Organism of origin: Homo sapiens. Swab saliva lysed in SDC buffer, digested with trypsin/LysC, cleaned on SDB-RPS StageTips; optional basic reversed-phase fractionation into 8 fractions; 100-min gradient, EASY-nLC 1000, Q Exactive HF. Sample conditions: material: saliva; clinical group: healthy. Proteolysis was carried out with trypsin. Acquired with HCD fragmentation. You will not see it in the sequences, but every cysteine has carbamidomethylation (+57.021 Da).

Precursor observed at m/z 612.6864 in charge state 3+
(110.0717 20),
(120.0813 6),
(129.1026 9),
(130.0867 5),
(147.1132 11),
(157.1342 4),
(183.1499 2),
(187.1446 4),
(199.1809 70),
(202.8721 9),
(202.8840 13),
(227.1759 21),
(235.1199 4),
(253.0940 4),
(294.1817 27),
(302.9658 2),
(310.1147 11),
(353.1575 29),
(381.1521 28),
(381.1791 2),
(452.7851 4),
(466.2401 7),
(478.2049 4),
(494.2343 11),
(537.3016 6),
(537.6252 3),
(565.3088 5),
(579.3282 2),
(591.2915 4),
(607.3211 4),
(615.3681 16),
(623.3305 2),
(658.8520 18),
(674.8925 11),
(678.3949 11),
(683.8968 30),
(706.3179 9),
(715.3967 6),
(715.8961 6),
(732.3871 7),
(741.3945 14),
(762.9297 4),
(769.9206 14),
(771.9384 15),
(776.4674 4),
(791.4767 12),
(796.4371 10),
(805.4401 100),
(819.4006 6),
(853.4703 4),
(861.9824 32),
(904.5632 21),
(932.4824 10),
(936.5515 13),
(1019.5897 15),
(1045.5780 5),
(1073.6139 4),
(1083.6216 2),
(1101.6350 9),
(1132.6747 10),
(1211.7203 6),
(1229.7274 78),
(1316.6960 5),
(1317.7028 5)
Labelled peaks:
| m/z | ion |
|---|---|
| 147.1132 | y1 +K |
| 294.1817 | y2 +F |
| 565.3088 | y4 +RD |
| 678.3949 | y5 +L |
| 791.4767 | y6 +L |
| 904.5632 | y7 +L |
| 452.7851 | y7(2+) |
| 1019.5897 | y8 +D |
| 1132.6747 | y9 +I |
| 1229.7274 | y10 +P |
| 615.3681 | y10(2+) |
| 683.8968 | y11(2+) +H |
| 769.9206 | y13(2+) +GD |
| 805.4401 | y14(2+) +A |
| 861.9824 | y15(2+) +L |
| 227.1759 | b2 +LL |
| 607.3211 | b6 |
| 932.4824 | b9 +PID |
| 1045.5780 | b10 +L |
| 771.9384 | b14(2+) |
| 129.1026 | y1-18 |
| 130.0867 | y1-17 |
| 1211.7203 | y10-18 |
| 674.8925 | y11-18(2+) |
| 796.4371 | y14-18(2+) |
| 853.4703 | y15-17(2+) |
| 762.9297 | b14-18(2+) |
| 199.1809 | a2 |
| 579.3282 | a6 |
| 235.1199 | internal-HP |
| 253.0940 | internal-DH |
| 310.1147 | internal-GDH |
| 381.1521 | internal-AGDH |
| 110.0717 | imm(H) |
| 120.0813 | imm(F) |
Call: LLAGDHPIDLLLRDFK
Posterior probability: 0.99
Next best: n/a
Theoretical neutral mass: 1835.0305 Da; Mass error: +3.7 ppm; Cleavages seen: 13 of 15; From protein: SPARC-like protein 1 (SPARCL1, Q14515); Location: 567-582; Neutral mass: 1835.037 Da